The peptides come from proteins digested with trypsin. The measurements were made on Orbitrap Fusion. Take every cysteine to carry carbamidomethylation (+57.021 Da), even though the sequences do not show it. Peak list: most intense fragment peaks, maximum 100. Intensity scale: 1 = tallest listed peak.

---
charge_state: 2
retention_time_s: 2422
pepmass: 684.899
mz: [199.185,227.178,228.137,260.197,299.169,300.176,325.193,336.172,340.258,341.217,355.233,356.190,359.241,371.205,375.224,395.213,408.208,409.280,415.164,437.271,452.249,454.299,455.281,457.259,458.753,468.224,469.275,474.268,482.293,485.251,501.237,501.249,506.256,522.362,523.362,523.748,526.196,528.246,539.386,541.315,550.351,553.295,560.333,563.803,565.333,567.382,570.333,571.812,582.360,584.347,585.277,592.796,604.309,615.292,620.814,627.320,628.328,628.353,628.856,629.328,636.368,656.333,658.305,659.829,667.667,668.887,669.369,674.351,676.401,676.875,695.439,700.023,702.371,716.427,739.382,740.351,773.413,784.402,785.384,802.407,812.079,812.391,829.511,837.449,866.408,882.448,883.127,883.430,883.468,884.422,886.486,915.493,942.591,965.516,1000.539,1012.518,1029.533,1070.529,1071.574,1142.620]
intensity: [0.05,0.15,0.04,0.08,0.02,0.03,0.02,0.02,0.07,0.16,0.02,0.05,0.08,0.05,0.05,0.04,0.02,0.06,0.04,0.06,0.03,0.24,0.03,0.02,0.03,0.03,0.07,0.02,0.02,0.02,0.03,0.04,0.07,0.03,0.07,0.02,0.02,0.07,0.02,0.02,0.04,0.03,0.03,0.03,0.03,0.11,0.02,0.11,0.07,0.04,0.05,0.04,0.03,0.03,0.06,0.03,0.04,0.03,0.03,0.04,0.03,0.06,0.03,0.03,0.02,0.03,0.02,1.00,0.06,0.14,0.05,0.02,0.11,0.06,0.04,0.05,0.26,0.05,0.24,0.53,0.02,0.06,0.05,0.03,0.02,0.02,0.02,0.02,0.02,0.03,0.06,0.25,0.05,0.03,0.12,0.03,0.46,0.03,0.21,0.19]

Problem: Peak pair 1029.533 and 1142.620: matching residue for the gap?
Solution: Gap: 113.087 | Match: leucine or isoleucine (L/I) | Residue mass: 113.084

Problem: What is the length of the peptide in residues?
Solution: The peptide has 12 residues.

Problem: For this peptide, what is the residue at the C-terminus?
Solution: The residue is lysine (K).

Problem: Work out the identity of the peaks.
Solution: y2 (260.197) | y3 (375.224) | y4 (506.256) | y6 (674.351) | y7 (802.407) | y8 (915.493) | y9 (1029.533) | y10 (1142.620) | y10 2+ (571.812) | y11 2+ (628.353) | b3 (340.258) | b4 (454.299) | b5 (567.382) | b6 (695.439) | y6-H2O (656.333) | y7-H2O (784.402) | y7-NH3 (785.384) | y9-NH3 (1012.518) | b4-NH3 (437.271) | b5-NH3 (550.351) | a5 (539.386) | internal IIN (341.217) | internal NIQ (356.190) | internal PAMD (415.164) | internal INIQ (469.275) | internal PAMDI (528.246) | y11 2+ isotope (628.856)

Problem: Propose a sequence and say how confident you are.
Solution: LIINIQPAMDIK
Match probability: 99%
Could also be: nothing close

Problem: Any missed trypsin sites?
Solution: The peptide contains none.

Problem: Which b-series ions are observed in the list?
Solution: b3, b4, b5 and b6.